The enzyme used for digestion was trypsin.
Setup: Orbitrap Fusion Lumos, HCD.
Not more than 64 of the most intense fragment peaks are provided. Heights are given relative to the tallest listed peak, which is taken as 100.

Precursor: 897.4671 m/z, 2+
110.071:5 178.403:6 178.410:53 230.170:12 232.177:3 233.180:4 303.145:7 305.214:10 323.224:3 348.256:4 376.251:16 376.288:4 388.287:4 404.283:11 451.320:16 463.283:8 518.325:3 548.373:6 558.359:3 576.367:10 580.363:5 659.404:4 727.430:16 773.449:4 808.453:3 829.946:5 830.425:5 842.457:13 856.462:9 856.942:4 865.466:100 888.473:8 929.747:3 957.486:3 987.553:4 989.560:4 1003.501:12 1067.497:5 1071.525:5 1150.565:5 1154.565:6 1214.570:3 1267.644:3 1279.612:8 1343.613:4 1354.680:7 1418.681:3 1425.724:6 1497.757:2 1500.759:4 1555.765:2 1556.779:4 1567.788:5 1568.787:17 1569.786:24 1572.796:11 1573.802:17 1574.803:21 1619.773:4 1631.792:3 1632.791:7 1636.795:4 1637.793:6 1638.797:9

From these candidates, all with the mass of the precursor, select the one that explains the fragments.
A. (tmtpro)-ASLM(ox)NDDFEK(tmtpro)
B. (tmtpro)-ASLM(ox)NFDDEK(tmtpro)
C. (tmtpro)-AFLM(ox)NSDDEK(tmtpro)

Option: A; peptide: (tmtpro)-ASLM(ox)NDDFEK(tmtpro).

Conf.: 99%
Explained peaks: 305.214 [intact tag], 348.256 [a1], 376.251 [b1], 451.320 [y1], 463.283 [b2], 548.373 [a3], 558.359 [b3-H2O], 576.367 [b3], 580.363 [y2], 659.404 [b4-CH4SO], 727.430 [y3], 773.449 [b5-CH4SO], 842.457 [y4], 865.466 [prec-CH4SO(2+)], 888.473 [b6-CH4SO], 957.486 [y5], 1003.501 [b7-CH4SO], 1067.497 [b7], 1071.525 [y6], 1150.565 [b8-CH4SO], 1154.565 [y7-CH4SO], 1214.570 [b8], 1267.644 [y8-CH4SO], 1279.612 [b9-CH4SO], 1343.613 [b9], 1354.680 [y9-CH4SO], 1418.681 [y9]